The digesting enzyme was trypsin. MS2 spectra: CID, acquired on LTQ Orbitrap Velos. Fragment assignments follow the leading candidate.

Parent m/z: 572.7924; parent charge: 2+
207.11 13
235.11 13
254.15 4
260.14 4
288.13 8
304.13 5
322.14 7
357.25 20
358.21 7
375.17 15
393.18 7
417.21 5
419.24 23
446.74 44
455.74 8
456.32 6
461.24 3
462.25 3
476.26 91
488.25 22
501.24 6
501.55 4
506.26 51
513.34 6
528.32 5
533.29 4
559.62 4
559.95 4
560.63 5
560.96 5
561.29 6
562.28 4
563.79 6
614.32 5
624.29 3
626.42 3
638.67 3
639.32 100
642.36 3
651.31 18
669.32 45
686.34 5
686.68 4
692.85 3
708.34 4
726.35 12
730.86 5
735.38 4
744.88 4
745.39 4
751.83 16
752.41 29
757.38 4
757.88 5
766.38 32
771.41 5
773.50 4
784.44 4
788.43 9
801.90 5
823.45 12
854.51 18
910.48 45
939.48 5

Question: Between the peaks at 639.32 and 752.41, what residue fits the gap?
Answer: That is a gap of 113.09, so it matches leucine or isoleucine (L/I) (residue mass 113.08).

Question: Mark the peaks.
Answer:
  419.24 y3
  476.26 y4
  639.32 y5
  752.41 y6
  823.45 y7
  910.48 y8
  455.74 y8(2+)
  235.11 b2
  322.14 b3
  393.18 b4
  506.26 b5
  669.32 b6
  726.35 b7
  735.38 y6-17
  446.74 y8-18(2+)
  304.13 b3-18
  375.17 b4-18
  488.25 b5-18
  651.31 b6-18
  708.34 b7-18
  207.11 a2
  563.79 precursor-18(2+)

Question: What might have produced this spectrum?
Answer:
1. YASALYGPFR, probability 99%

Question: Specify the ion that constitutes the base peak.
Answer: The annotation at m/z 639.32 is y5, which stands for the last 5 residues (YGPFR), charge 1+.

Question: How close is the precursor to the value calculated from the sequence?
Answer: Calculated m/z: 572.7929; error: -0.9 ppm.